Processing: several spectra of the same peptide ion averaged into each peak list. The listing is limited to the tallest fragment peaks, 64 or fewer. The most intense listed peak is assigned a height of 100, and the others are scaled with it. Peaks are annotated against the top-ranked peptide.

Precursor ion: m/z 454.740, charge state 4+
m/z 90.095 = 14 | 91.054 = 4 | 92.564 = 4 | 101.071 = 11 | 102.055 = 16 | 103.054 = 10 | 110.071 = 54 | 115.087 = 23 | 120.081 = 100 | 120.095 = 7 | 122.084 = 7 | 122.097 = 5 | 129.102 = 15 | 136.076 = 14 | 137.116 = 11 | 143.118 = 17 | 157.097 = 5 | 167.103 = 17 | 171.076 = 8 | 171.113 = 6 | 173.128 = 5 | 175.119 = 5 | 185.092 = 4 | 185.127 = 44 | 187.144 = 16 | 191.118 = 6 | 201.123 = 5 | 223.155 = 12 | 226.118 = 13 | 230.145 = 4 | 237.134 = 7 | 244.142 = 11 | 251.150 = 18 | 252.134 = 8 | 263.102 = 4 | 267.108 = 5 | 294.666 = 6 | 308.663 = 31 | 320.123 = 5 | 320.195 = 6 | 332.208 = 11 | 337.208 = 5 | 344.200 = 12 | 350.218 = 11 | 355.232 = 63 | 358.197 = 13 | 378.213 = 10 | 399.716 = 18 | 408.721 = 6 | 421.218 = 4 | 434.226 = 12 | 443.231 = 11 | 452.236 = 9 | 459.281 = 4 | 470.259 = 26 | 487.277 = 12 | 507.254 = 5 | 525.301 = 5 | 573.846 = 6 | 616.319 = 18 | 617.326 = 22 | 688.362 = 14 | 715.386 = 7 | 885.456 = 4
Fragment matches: 185.127 = y1 | 355.232 = y3 | 470.259 = y4 | 617.326 = y5 | 688.362 = y6 | 251.150 = b2 | 350.218 = b3 | 487.277 = b4 | 244.142 = b4++ | 616.319 = b5 | 308.663 = b5++ | 715.386 = b6 | 358.197 = b6++ | 408.721 = b7++ | 452.236 = b8++ | 332.208 = b3-H2O | 399.716 = b7-H2O++ | 885.456 = b8-H2O | 443.231 = b8-H2O++ | 223.155 = a2 | 459.281 = a4 | 143.118 = int GL-CO | 157.097 = int SP-CO | 171.113 = int GL | 173.128 = int VT-CO | 185.092 = int SP | 201.123 = int VT | 226.118 = int PQ | 237.134 = int VH | 263.102 = int FD | 267.108 = int HE | 320.123 = int FDG | 101.071 = immonium Q | 102.055 = immonium E | 110.071 = immonium H | 120.081 = immonium F
Leading candidate: HLVHEVTSPQAFDGLR(+10)
P(correct): 99%
Other candidates: none
Modified residues: a heavy SILAC label on R16 | Molecular formula: C74[13C]6H124N20[15N]4O24 | Calculated monoisotopic mass: 1814.9303 Da | Matched intensity: 71% | Backbone bonds with an ion: 12 of 15 | Protein: 3-isopropylmalate dehydratase large subunit (leuC, P0A6A6)

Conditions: Sample: Escherichia coli. MS2 fragmentation method: HCD.